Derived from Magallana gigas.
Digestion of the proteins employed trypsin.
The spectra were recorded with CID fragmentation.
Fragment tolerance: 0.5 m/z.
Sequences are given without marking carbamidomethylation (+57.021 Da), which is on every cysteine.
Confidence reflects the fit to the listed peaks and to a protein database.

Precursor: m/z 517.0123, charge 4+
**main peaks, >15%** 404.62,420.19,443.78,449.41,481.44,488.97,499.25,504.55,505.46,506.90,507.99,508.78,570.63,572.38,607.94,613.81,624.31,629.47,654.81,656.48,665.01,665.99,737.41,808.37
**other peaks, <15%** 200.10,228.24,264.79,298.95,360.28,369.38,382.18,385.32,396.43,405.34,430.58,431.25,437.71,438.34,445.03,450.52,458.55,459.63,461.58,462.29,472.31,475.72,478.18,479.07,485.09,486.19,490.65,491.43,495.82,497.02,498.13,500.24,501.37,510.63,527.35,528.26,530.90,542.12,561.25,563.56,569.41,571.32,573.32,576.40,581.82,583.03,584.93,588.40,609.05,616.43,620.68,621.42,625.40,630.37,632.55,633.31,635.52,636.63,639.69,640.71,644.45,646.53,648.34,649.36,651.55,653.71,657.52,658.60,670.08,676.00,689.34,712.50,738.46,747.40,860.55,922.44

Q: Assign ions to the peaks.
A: 360.28 -> y3, 431.25 -> y4, 449.41 -> y9 2+, 506.90 -> y10 2+, 572.38 -> y11 2+, 629.47 -> y12 2+, 420.19 -> y12 3+, 665.01 -> y13 2+, 443.78 -> y13 3+, 646.53 -> y18 3+, 624.31 -> b5, 737.41 -> b6, 369.38 -> b6 2+, 808.37 -> b7, 922.44 -> b8, 527.35 -> b9 2+, 584.93 -> b10 2+, 625.40 -> b5 iso1, 738.46 -> b6 iso1

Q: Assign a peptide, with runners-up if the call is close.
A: KFQGYLANMDGKPSPAGQR, 0.99

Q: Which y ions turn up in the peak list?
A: y3, y4, y9, y10, y11, y12, y13 and y18.